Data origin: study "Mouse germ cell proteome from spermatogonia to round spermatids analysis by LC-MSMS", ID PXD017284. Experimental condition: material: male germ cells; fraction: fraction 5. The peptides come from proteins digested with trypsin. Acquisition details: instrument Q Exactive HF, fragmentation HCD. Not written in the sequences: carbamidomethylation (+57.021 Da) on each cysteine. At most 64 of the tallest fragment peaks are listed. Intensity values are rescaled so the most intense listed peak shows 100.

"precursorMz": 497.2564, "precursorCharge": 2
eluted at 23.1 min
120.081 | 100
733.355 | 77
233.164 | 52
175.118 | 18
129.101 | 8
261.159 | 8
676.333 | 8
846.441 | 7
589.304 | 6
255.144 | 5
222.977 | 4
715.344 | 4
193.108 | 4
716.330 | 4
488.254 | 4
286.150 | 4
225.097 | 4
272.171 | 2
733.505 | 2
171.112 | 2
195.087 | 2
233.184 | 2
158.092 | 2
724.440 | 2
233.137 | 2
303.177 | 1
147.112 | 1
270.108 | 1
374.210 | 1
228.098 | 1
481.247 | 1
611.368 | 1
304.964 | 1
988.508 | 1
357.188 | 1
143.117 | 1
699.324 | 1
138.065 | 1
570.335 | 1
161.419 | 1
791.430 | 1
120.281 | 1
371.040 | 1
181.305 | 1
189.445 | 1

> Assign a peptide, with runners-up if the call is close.
1. FLGSTNAQR (secure)

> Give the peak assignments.
Imm-F 120.081
internal LG-CO 143.117
y1-NH3 158.092
internal LG 171.112
y1 175.118
a2 233.164
b2 261.159
y2-NH3 286.150
y2 303.177
y3-NH3 357.188
y3 374.210
y4 488.254
y5 589.304
y6 676.333
y7-H2O 715.344
y7-NH3 716.330
y7 733.355
y8 846.441

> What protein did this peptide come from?
Mitofusin-1 (Mfn1, Q811U4), residues 535 to 543.

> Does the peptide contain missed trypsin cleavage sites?
Zero.